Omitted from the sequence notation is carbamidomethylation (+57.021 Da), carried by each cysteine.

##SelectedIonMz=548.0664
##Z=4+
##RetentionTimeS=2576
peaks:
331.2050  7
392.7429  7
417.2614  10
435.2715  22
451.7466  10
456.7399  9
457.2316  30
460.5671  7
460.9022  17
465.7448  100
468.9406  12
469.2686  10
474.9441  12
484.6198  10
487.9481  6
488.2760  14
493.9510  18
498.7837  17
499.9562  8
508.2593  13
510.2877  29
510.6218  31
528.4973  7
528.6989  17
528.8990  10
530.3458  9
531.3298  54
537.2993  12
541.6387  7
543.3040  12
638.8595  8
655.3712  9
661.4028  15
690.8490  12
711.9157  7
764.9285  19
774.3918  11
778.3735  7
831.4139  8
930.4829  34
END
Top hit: KVPAPPAPAAAEASGIPRKVVY - 60%
Observed mass: 2188.236 Da
Labelled peaks:
m/z 510.62: y15+++ isotope
m/z 510.29: y15+++
m/z 764.93: y15++
m/z 661.40: b7
m/z 331.21: b7++

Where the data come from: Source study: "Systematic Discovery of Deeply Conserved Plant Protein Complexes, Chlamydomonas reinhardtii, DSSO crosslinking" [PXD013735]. The sample material stems from Chlamydomonas reinhardtii. Recorded for this sample: run type: fraction series; strain: UTEX 90; material: whole-cell native extract; treatment: DSSO crosslinking (0.5 mM, 1 hour); extract: size exclusion chromatography fraction of native extract; fraction: SEC fraction 6. Digestion: chymotrypsin. Instrument: Orbitrap Fusion Lumos (fragmentation by CID).